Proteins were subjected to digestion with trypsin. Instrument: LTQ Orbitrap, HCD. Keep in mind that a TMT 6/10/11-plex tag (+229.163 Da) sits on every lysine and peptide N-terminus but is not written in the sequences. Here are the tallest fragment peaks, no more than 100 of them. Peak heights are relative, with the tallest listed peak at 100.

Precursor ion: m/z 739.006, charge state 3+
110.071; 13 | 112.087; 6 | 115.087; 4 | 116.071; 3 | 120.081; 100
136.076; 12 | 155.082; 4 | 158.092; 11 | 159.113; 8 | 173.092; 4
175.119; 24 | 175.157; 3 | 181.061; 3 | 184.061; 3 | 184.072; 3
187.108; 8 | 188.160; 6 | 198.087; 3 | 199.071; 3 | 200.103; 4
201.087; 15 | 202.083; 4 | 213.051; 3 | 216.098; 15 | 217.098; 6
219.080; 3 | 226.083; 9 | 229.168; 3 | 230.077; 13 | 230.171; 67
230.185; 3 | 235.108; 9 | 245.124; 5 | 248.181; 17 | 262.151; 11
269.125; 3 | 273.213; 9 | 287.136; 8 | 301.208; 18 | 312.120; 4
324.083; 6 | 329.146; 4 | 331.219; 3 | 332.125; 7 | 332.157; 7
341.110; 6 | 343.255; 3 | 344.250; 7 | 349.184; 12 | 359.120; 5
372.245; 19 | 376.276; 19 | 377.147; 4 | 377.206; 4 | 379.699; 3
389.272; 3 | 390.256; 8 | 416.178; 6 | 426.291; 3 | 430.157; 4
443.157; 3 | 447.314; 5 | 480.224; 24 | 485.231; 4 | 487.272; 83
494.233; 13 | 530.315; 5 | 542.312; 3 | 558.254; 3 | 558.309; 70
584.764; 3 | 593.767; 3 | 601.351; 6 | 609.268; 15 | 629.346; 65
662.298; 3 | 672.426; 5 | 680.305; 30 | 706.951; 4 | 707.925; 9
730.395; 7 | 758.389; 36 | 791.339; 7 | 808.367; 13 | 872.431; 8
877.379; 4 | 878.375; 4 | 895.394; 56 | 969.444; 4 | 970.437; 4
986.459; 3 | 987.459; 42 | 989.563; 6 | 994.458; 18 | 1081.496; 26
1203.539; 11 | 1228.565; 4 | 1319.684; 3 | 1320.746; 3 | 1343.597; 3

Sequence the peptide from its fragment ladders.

With a charge of 3+, the precursor at m/z 739.006 amounts to 2213.996 Da as a neutral molecule.

Reading the y ions from the C-terminus, with water plus a proton (19.018) as the start:
y1 175.119: +156.101 = R
y2 262.151: +87.032 = S
y3 349.184: +87.033 = S
y4 480.224: +131.040 = M
y5 609.268: +129.044 = E
y6 680.305: +71.037 = A
y7 808.367: +128.062 = Q
y8 895.394: +87.027 = S
y9 994.458: +99.064 = V
y10 1081.496: +87.038 = S
y11 1228.565: +147.069 = F
y12 1343.597: +115.032 = D
Mass difference, last y ion to MH+: 871.41 = a gap, not read here

The b series is read from the N-terminus and starts from a proton (1.007):
b1 301.208: +300.201 = A with the terminal +229.16
b2 372.245: +71.037 = A
b3 487.272: +115.027 = perhaps D
b4 558.309: +71.037 = A
b5 629.346: +71.037 = A
b6 758.389: +129.043 = E
b7 872.431: +114.042 = N
b8 987.459: +115.028 = D

Result: AA<115.027>AAENDFSVSQAEMSSR, incomplete where a mass is shown.

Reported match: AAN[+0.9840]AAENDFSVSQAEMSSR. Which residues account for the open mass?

The gap of 115.027 is N[+0.9840], calculated 115.027.
Its calculated mass is 2214.006 Da, and the precursor gives 2213.996.

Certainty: fairly high, 90%
Marked peaks:
| m/z | ion |
|---|---|
| 112.087 | Imm-R-17 |
| 120.081 | Imm-F |
| 158.092 | y1-17 |
| 159.113 | internal-SV-28 |
| 173.092 | internal-AE-28 |
| 175.119 | y1 |
| 187.108 | internal-SV |
| 198.087 | internal-SQ-18 |
| 200.103 | internal-QA |
| 201.087 | internal-AE |
| 202.083 | internal-ND-28 |
| 216.098 | internal-SQ |
| 217.098 | internal-FS-18 |
| 219.080 | internal-MS |
| 230.077 | internal-ND |
| 230.171 | tag ion |
| 235.108 | internal-FS |
| 245.124 | y2-17 |
| 262.151 | y2 |
| 269.125 | internal-SQA-18 |
| 273.213 | a1 |
| 287.136 | internal-SQA |
| 301.208 | b1 |
| 329.146 | internal-QAE |
| 332.125 | internal-AEM |
| 332.157 | y3-17 |
| 341.110 | internal-END-18 |
| 344.250 | a2 |
| 349.184 | y3 |
| 359.120 | internal-END |
| 372.245 | b2 |
| 377.147 | internal-NDF |
| 416.178 | internal-SQAE |
| 430.157 | internal-AEND |
| 480.224 | y4 |
| 487.272 | b3 |
| 530.315 | a4 |
| 558.309 | b4 |
| 601.351 | a5 |
| 609.268 | y5 |
| 629.346 | b5 |
| 662.298 | y6-18 |
| 680.305 | y6 |
| 730.395 | a6 |
| 758.389 | b6 |
| 791.339 | y7-17 |
| 808.367 | y7 |
| 872.431 | b7 |
| 877.379 | y8-18 |
| 878.375 | y8-17 |
| 895.394 | y8 |
| 969.444 | b8-18 |
| 970.437 | b8-17 |
| 987.459 | b8 |
| 994.458 | y9 |
| 1081.496 | y10 |
| 1203.539 | b10-18 |
| 1228.565 | y11 |
| 1343.597 | y12 |